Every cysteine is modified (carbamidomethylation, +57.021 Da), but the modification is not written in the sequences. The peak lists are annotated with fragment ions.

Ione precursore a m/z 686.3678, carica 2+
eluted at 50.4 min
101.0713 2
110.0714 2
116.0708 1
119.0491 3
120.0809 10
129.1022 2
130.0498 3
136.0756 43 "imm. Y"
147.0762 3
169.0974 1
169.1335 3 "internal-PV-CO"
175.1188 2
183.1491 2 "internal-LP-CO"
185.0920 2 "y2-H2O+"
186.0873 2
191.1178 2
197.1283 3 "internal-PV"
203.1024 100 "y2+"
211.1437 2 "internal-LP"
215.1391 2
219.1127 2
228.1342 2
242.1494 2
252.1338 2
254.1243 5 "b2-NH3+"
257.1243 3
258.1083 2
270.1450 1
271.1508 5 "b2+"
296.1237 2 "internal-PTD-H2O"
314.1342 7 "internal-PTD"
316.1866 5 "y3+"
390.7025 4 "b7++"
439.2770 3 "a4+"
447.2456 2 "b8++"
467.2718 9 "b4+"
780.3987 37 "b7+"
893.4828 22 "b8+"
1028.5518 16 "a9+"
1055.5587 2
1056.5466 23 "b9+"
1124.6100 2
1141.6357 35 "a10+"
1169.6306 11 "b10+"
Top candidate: NRPVPTDLYLPS (0.99)
Mods: none; Error: +1.2 ppm; Matched intensity: 87%; Protein match: DUF1400 domain-containing protein (Synpcc7942_0391, Q31R96); Protein's organism: Synechococcus elongatus; Neutral mass: 1370.721 Da

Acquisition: Sample origin: Synechococcus elongatus PCC 7942 = FACHB-805. Recorded for this sample: strain: PCC 7942; material: isolated thylakoid membranes; genotype: wild type; medium: BG11; treatment: growth light (40 µmol photons m-2 s-1); time: 14 days. The protein sample was treated with trypsin for digestion. Recorded on Q Exactive.